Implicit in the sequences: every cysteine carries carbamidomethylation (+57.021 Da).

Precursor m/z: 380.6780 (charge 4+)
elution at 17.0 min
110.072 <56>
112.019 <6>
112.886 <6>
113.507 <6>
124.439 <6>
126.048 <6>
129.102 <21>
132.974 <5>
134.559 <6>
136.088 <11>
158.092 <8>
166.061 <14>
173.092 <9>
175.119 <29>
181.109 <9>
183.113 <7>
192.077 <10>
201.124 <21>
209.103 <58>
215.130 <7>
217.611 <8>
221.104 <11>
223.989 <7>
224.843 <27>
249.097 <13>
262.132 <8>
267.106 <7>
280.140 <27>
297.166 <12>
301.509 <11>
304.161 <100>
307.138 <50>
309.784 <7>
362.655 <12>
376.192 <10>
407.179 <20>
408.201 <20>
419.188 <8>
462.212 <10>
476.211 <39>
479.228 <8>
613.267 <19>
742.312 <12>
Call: AHAQADLAEHGDER (secure)
Modified residues: none; Calculated mass: 1518.6811 Da; Precursor mass error: +1.2 ppm; Intensity explained: 68%; Bonds covered: 10 of 13; Protein match: Cobaltochelatase subunit CobN (cobN, A0ABY6I545); Position in protein: 955-968; Protein's organism: Streptomyces peucetius; Measured neutral mass: 1518.683 Da
Peak assignments: [(175.119, "y1"), (304.161, "y2"), (419.188, "y3"), (476.211, "y4"), (613.267, "y5"), (307.138, "y5^2+"), (742.312, "y6"), (407.179, "y7^2+"), (209.103, "b2"), (280.140, "b3"), (408.201, "b4"), (158.092, "y1-NH3"), (362.655, "y6-H2O^2+"), (262.132, "b3-H2O"), (462.212, "b5-NH3"), (181.109, "a2"), (249.097, "internal-EH-H2O"), (267.106, "internal-EH"), (110.072, "immonium H")]

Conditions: Sample: Streptomyces peucetius subsp. caesius. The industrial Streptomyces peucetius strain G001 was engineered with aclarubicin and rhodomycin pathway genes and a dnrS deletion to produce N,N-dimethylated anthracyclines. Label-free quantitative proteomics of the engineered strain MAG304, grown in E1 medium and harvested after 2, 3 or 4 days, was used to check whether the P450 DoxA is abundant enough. Enzymatic digestion was performed using trypsin. MS/MS on Q Exactive HF, fragmentation by HCD.